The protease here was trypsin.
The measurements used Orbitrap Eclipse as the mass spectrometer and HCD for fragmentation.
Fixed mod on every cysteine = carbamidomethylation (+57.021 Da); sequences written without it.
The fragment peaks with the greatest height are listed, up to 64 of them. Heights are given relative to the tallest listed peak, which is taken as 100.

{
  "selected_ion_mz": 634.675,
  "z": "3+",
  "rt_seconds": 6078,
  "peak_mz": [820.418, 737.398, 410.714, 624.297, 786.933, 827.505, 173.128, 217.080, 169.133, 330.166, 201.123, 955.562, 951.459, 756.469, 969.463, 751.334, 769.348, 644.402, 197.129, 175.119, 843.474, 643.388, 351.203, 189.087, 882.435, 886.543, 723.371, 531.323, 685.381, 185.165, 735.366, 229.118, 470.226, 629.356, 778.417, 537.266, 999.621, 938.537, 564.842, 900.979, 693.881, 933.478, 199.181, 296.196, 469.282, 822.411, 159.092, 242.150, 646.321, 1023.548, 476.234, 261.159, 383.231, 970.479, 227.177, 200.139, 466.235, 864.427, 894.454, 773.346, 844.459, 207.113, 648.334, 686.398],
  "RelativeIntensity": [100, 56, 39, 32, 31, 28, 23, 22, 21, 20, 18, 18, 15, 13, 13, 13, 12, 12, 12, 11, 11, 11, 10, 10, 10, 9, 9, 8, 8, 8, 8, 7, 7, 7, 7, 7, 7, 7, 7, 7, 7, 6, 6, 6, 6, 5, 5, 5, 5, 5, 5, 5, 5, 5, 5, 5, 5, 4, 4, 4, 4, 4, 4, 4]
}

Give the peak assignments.
ion	m/z
y(1)	175.119
y(5)	531.323
y(6)	644.402
y(8)	886.543
y(9)	999.621
y(10)²⁺	564.842
y(11)²⁺	629.356
y(12)²⁺	693.881
y(13)²⁺	737.398
y(14)²⁺	786.933
y(15)²⁺	843.474
y(16)²⁺	900.979
b(2)	217.080
b(3)	330.166
y(14)-NH3²⁺	778.417
a(2)	189.087

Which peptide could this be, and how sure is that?
TDLVSEEELNKLAATIR
Reliability: 99%
Probable co-eluting peptide: ISLQAIQQLVR (2+, m/z 634.89): b(2) 201.123, y(5) 643.388, y(6) 756.469, y(7) 827.505, y(8) 955.562